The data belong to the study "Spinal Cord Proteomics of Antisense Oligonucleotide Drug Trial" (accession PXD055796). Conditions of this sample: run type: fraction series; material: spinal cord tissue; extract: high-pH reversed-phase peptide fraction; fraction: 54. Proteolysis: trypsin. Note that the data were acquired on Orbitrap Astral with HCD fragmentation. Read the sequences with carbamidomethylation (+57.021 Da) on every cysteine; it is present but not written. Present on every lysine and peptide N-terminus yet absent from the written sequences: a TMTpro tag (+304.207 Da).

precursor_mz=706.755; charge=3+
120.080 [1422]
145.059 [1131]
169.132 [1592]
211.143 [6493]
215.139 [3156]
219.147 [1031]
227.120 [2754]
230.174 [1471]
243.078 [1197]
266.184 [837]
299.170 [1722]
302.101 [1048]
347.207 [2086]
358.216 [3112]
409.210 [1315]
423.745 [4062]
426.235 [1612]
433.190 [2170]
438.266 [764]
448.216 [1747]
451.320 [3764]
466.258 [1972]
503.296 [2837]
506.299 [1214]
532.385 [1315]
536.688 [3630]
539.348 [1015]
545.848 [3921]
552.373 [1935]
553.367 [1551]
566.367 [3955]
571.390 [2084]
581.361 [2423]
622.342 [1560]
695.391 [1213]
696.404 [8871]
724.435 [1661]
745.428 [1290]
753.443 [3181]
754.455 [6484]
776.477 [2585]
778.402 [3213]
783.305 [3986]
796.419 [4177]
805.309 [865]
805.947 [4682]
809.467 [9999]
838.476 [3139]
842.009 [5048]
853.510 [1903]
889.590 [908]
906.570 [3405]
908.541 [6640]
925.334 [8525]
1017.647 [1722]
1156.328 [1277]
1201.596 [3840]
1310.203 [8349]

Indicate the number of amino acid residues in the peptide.
13 amino acid residues.

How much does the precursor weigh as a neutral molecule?
2117.243 Da, from (m/z − 1.00728) × 3.

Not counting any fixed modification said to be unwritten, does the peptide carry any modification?
None.

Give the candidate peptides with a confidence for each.
YIDIVPLFVAMTK
Match probability: 99%
Other candidates: n/a

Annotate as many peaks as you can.
451.32 -> y1 | 552.37 -> y2 | 754.46 -> y4 | 853.51 -> y5 | 581.36 -> b2 | 809.47 -> b4 | 908.54 -> b5 | 553.37 -> a2 | 120.08 -> imm. F

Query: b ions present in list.
b2, b4 and b5.